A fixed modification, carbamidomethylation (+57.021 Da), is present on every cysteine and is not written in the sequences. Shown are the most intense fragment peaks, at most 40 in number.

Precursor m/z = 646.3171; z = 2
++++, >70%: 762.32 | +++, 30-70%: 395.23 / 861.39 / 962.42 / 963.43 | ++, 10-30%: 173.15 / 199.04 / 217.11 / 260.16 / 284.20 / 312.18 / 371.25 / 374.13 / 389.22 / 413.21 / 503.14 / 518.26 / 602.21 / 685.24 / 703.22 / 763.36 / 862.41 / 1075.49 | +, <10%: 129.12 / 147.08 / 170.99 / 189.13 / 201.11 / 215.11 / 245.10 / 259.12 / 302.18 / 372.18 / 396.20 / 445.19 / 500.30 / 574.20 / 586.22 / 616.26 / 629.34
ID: ESITVDEEEIK (almost certain, 99%)
Chemical formula: C54H90N12O24
Theoretical neutral mass: 1290.6191 Da
Explained intensity: 68%
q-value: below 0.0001
Protein match: Trigger factor (tig, Q118P4)
Residues: 380-390
Order taken from the database: E1-S2, D6-E7
Peak annotations:
129.12  y1-H2O
147.08  y1
189.13  a2
199.04  b2-H2O
217.11  b2
260.16  y2
302.18  a3
312.18  b3-H2O
371.25  y3-H2O
389.22  y3
413.21  b4-H2O
500.30  y4-H2O
518.26  y4
629.34  y5-H2O
762.32  y6
763.36  y6 isotope
861.39  y7
862.41  y7 isotope
962.42  y8
963.43  y8 isotope
1075.49  y9

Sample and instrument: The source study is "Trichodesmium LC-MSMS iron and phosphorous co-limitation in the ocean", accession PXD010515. Species: Trichodesmium erythraeum IMS101. The sample: strain: IMS101. Proteolytic enzyme: trypsin. The spectra were recorded on Orbitrap Fusion. The fragment scans are low resolution (about ±0.5 m/z).